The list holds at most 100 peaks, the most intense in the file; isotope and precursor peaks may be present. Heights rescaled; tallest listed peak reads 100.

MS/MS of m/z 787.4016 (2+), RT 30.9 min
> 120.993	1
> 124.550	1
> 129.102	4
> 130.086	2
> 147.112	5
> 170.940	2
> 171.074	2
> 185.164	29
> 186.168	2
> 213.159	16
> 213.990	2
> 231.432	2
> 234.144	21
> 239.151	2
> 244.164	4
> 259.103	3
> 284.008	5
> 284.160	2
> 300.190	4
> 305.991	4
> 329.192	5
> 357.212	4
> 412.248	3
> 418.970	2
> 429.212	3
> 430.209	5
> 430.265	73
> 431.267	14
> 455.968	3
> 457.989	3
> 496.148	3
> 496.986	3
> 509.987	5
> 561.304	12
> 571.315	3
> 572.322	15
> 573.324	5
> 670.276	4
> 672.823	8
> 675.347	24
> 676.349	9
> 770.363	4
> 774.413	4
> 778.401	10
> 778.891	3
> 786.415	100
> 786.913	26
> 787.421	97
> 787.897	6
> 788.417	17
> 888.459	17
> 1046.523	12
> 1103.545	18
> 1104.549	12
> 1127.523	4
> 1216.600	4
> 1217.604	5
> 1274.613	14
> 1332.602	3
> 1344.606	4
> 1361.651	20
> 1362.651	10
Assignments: y1 +K (147.112) | y2 +S (234.144) | y4 +PV (430.265) | y5 +M (561.304) | y6 +N (675.347) | y7 +V (774.413) | y8 +N (888.459) | y10 +GT (1046.523) | y11 +G (1103.545) | y13 +GN (1274.613) | y14 +S (1361.651) | b2 +VL (213.159) | b3 +S (300.190) | b4 +G (357.212) | y1-H2O (129.102) | y1-NH3 (130.086) | y14-NH3 (1344.606) | a2 (185.164) | prec-H2O^2 (778.401) | prec-NH3^2 (778.891) | internal SGN (259.103) | internal PVS (284.160) | a2 13C (186.168) | y4 13C (431.267) | y6 13C (676.349) | y11 13C (1104.549) | y14 13C (1362.651)
Leading candidate: VLSGNGGTNVNMPVSK
Confidence: 0.99
Elemental formula: C65H112N20O23S; Calculated monoisotopic mass: 1572.7930 Da; Error: -2.8 ppm; Intensity explained: 49%; Species: Homo sapiens; Neutral mass: 1572.789 Da; Order taken from the database: V1-L2, G7-T8, P13-V14

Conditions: Organism(s): Homo sapiens. The technique used to fragment the peptides was HCD.